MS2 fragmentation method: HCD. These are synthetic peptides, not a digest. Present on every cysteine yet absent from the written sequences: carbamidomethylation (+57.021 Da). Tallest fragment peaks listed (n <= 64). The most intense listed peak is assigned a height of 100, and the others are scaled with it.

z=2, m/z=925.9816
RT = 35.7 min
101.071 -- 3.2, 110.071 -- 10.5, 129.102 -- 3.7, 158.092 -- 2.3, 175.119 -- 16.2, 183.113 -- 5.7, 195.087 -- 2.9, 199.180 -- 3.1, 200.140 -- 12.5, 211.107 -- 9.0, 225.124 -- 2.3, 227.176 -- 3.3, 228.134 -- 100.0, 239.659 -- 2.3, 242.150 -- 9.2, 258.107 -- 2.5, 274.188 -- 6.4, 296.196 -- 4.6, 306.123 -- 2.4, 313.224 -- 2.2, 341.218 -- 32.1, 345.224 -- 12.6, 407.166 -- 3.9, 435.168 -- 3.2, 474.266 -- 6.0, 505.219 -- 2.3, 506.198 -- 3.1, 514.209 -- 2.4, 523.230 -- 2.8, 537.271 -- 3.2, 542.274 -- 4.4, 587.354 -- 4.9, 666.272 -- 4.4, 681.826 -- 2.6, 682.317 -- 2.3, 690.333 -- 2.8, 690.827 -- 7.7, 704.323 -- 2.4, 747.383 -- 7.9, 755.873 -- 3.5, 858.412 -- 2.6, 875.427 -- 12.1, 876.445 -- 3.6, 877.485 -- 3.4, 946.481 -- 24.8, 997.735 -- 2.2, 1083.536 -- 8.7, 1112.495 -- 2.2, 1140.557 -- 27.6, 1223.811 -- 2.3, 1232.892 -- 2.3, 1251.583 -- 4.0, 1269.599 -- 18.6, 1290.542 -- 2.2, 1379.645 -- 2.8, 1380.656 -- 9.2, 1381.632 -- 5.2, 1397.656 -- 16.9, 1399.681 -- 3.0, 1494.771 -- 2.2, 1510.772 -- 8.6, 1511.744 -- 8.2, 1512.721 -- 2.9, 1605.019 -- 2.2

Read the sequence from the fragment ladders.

The precursor ion (m/z 925.9816, charge 2+) has a neutral mass of 1849.949 Da.

The y series is read from the C-terminus and starts from water plus a proton (19.018):
y1 175.119: +156.101 = R
y2 274.188: +99.069 = V
y3 345.224: +71.036 = A
y4 474.266: +129.042 = E
y5 587.354: +113.088 = L/I
y6 747.383: +160.029 = C(+57.02)
y8 946.481: +199.098 = a mass that would fit A + Q
y9 1083.536: +137.055 = H
y10 1140.557: +57.021 = G
y11 1269.599: +129.042 = E
y12 1397.656: +128.057 = Q
Beyond the last y ion, up to the whole peptide (MH+): 453.30 = a gap that this step does not resolve

b ions read from the N-terminal end; the starting point is a proton (1.007):
b2 228.134: +227.127 = a mass that would fit A + R, or L/I + N, or Q + V
b3 341.218: +113.084 = L/I

Across the two ladders, b 341.218 to the complement of y 1397.656: 113.09 = L/I

Putting the steps together: <227.127>LLQEGH<199.098>CLEAVR. This is not a full sequence. L = Leu or Ile.

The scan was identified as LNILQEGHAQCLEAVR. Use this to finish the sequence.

Gap 227.127 -> LN (227.127)
Gap 199.098 -> AQ (199.096)
The whole peptide comes to 1849.947 Da, against 1849.949 measured.

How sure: 0.99
Labelled peaks: b2 at 228.134; b3 at 341.218; y10 at 1140.557; y8 at 946.481; y11 at 1269.599; y12 at 1397.656; y1 at 175.119; y3 at 345.224; a2 at 200.140; Imm-H at 110.071; internal LQ at 242.150; b2-17 at 211.107; y9 at 1083.536; y6 at 747.383; y2 at 274.188; y4 at 474.266; y5 at 587.354; y9^2 at 542.274; y11-18 at 1251.583; y13^2 at 755.873; internal IL at 227.176; Imm-Q at 101.071; internal IL-28 at 199.180; internal GH at 195.087; y12-18 at 1379.645; y12-18^2 at 690.333; y7-17 at 858.412; internal QE at 258.107; y1-17 at 158.092; a3 at 313.224